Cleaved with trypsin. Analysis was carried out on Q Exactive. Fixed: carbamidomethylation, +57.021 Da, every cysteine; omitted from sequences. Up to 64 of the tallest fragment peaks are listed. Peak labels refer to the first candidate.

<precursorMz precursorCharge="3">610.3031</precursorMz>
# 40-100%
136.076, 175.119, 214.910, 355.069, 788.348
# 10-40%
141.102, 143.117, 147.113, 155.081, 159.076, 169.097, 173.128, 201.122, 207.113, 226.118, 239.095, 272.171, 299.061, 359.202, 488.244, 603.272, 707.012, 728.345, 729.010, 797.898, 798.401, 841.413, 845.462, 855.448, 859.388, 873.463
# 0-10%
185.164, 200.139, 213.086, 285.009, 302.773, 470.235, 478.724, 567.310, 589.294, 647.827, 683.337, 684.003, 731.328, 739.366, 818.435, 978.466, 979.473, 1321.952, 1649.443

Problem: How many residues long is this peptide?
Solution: 18 residues long.

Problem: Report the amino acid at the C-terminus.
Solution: Residue: arginine (R).

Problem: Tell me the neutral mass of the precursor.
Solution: Taking the proton mass 1.00728 off the m/z and then multiplying by 3 gives 1827.887 Da.

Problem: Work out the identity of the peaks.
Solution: y1 175.119 | a2 207.113 | int PAG 226.118 | y2 272.171 | y3 359.202 | y4-H2O 470.235 | y9^2 478.724 | y4 488.244 | y5 603.272 | y6 731.328 | y7 788.348 | y16^2 797.898 | y16^2 13C 798.401 | y17^2 841.413 | a9 845.462 | b9-H2O 855.448 | y8 859.388 | b9 873.463

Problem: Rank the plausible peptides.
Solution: FSAVRPAGSPAGQN[+0.9840]ESPR
Match probability: 0.98
Other candidates: none

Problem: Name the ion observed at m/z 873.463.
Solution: At m/z 873.463 the ion is b9, which denotes the first 9 residues (FSAVRPAGS), charge 1+.

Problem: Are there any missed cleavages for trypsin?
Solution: There are none.